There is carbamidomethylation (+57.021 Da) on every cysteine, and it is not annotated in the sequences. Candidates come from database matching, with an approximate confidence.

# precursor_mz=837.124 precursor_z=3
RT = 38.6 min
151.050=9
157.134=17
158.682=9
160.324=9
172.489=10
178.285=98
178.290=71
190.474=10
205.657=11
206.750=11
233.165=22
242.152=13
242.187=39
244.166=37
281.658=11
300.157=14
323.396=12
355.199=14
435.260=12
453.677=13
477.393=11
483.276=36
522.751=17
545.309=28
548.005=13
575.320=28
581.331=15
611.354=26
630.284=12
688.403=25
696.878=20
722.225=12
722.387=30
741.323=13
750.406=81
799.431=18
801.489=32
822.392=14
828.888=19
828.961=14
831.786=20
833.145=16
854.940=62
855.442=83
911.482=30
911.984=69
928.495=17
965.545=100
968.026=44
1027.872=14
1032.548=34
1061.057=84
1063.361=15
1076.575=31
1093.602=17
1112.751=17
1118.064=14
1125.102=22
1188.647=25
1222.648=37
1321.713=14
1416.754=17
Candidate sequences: {"IFKGEILGGMAAVEQPEKPAAQPK": "99%"}
Calculated monoisotopic mass: 2508.3410 Da | Share of listed intensity explained: 57% | Bond coverage: 14 of 23 | Protein match: Small ribosomal subunit protein uS3 (rpsC, P0A7V5) | Protein's organism: Escherichia coli
Fragment assignments: a2 = 233.165; internal-AAV = 242.152; y2 = 244.166; internal-GEI = 300.157; y3-NH3 = 355.199; y9^2 = 483.276; b5 = 575.320; y6 = 611.354; b6 = 688.403; y13^2 = 696.878; y22^3 = 750.406; y23^3 = 799.431; b7 = 801.489; y17^2 = 854.940; y17^2 M+1 = 855.442; y18^2 = 911.482; y9 = 965.545; y19^2 = 968.026; y20^2 = 1032.548; y21^2 = 1061.057; y10-NH3 = 1076.575; y10 = 1093.602; y22^2 = 1125.102; b12 = 1188.647; y11 = 1222.648; y12 = 1321.713; b14 = 1416.754

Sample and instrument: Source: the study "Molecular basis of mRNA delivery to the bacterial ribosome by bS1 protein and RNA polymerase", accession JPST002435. The sample originates from Escherichia coli. Experimental condition: fraction: peptide SEC fraction 7. Cleavage enzyme: trypsin. Which instrument and fragmentation? Orbitrap Fusion Lumos and HCD.